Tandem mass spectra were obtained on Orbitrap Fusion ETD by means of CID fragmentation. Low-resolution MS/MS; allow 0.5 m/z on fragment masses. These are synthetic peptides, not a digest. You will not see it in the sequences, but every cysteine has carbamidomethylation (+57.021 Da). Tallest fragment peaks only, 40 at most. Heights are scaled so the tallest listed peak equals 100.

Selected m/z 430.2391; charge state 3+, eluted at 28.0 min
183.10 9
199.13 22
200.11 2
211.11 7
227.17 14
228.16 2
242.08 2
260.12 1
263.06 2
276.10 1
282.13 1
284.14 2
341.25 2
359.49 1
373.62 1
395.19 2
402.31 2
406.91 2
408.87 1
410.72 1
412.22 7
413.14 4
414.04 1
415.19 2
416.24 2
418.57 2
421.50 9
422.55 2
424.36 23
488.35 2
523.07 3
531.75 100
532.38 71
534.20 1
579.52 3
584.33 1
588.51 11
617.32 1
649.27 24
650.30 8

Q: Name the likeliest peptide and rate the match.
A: LISQEALLHQH (confident)

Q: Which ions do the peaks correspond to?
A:
284.14 → y2
531.75 → y9 2+
588.51 → y10 2+
227.17 → b2
415.19 → y7-H2O 2+
199.13 → a2

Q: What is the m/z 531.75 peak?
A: mz=531.75; ion=y9 2+; description=the last 9 residues (SQEALLHQH), charge 2+

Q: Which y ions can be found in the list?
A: y2, y9 and y10.